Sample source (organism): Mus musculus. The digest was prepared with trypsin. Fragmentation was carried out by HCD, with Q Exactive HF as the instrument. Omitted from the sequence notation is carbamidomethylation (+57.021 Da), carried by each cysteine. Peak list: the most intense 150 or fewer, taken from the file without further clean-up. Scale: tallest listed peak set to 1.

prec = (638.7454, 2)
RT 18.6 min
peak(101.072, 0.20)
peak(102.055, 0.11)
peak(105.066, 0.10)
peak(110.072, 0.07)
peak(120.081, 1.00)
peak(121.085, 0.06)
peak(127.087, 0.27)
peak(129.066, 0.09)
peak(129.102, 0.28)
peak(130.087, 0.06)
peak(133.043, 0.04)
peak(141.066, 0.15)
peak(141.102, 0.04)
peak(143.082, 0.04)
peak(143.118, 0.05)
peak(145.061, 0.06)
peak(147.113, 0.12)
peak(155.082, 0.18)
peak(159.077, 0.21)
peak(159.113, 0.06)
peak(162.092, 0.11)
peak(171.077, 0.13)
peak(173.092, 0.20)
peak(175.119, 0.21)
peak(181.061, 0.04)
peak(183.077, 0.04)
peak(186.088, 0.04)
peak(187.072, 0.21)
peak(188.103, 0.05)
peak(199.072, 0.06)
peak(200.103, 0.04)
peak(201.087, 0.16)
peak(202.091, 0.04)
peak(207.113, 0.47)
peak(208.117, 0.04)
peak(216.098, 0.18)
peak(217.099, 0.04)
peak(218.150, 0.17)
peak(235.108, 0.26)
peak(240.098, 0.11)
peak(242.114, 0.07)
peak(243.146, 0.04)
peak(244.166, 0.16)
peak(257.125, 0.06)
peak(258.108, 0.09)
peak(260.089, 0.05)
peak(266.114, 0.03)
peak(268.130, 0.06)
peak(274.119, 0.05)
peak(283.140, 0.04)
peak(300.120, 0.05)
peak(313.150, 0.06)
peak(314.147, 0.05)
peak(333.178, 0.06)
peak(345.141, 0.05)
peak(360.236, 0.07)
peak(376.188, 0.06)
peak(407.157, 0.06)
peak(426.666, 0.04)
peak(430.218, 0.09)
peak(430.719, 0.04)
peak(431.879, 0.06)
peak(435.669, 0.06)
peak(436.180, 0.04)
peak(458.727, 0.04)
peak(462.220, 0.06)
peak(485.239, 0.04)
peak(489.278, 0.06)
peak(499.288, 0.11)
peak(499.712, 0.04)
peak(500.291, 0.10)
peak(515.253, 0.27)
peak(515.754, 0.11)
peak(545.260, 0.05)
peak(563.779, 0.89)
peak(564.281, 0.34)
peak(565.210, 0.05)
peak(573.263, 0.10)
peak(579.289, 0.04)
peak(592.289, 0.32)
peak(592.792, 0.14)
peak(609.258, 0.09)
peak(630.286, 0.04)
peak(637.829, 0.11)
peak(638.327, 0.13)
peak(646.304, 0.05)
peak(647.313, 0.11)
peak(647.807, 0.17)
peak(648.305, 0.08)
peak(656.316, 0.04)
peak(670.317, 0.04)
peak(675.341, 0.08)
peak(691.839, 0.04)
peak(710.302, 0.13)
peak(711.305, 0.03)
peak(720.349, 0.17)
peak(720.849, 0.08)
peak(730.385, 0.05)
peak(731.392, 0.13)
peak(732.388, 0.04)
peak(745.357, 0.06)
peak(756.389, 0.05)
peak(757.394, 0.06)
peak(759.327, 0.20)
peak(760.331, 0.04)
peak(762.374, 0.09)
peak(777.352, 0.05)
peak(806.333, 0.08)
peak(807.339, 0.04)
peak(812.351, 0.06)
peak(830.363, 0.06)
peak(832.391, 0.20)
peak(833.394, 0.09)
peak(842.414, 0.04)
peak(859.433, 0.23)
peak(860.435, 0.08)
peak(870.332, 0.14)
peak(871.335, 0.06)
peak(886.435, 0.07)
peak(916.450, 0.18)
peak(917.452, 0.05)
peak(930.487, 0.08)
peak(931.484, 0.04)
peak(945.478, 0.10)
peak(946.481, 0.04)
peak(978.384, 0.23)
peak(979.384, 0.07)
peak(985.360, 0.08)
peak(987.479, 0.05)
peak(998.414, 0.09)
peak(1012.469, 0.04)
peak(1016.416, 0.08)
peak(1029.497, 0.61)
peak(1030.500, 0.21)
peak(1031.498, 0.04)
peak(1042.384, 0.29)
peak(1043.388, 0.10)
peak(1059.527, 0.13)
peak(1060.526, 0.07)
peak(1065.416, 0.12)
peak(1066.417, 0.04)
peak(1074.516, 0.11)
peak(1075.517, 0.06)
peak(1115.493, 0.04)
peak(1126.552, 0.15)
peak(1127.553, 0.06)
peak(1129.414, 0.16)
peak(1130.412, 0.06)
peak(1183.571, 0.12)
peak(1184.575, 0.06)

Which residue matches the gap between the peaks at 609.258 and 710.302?
For a gap of 101.044, the match is threonine (T), with residue mass 101.048.

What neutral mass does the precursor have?
First m/z − 1.00728, then × 2: 1275.476 Da.

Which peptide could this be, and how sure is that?
FSGDCTM[Oxidation]EDAK [very high]

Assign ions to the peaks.
120.081,immonium F
207.113,a2
1042.384,y9
129.102,y1-H2O
235.108,b2
978.384,y9-CH4SO
218.150,y2
1129.414,y10
870.332,y7
710.302,y6
147.113,y1
1065.416,y10-CH4SO
102.055,immonium E
1043.388,y9 isotope
609.258,y5
985.360,y8
806.333,y7-CH4SO
979.384,y9-CH4SO isotope
1130.412,y10 isotope
130.087,y1-NH3
435.669,y7++
871.335,y7 isotope
121.085,immonium F isotope
407.157,b4
462.220,y4
333.178,y3
274.119,b3-H2O
565.210,y10++
260.089,internal SGD
646.304,y6-CH4SO
545.260,y5-CH4SO
1066.417,y10-CH4SO isotope
208.117,a2 isotope
133.043,immonium C(cam)
807.339,y7-CH4SO isotope
426.666,y7-H2O++
711.305,y6 isotope

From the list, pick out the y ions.
y1, y2, y3, y4, y5, y6, y7, y8, y9 and y10.

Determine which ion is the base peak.
The ion immonium F accounts for m/z 120.081: the immonium ion of phenylalanine.

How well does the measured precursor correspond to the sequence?
+1.2 ppm, based on a calculated m/z of 638.7447.